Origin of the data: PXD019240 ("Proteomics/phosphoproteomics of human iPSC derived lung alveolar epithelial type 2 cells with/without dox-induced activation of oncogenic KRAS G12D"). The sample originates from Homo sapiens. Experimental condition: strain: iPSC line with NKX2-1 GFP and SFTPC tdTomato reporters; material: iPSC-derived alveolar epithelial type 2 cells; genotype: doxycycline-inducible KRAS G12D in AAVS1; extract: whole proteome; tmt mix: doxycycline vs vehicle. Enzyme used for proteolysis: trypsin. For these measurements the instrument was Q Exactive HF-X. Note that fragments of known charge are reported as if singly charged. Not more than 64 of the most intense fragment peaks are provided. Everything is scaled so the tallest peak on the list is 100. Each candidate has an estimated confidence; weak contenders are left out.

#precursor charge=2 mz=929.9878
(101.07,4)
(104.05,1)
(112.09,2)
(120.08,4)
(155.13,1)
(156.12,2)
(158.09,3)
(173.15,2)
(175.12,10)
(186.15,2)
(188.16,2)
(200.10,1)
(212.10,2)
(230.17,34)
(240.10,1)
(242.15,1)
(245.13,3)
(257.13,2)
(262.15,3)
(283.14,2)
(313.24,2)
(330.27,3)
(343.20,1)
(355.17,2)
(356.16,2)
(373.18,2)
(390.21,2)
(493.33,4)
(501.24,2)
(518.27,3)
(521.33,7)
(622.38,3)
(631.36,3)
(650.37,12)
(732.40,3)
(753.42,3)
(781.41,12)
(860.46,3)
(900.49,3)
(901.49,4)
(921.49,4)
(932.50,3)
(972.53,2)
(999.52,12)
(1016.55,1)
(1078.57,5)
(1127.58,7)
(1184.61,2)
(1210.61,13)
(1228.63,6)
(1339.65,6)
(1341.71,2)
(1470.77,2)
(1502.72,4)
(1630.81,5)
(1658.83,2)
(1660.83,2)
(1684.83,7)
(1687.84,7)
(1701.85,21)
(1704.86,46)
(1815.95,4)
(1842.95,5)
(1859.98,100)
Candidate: K(+229.16)YEMFAQTLQQSR
Posterior probability: 70%
Lower-ranked matches: (+229.16)-KYEMFAQTLQQSR [30%]
These differ only in where the modification sits.
Peak annotations (best match):
tag ion	230.17
b8-H2O+	1210.61
b4+	781.41
b6+	999.52
b3+	650.37
y1+	175.12
b7+	1127.58
b2+	521.33
b8+	1228.63
y9+	1078.57
imm. F	120.08
imm. Q	101.07
a2+	493.33
y1-NH3+	158.09
y6+	732.40
y4+	518.27
a4+	753.42
y2-NH3+	245.13
y2+	262.15
y5+	631.36
y7+	860.46
a1+	330.27
a3+	622.38
y3+	390.21
imm. R-NH3	112.09
y3-NH3+	373.18
b9+	1341.71
y4-NH3+	501.24
int QTL	343.20
imm. M	104.05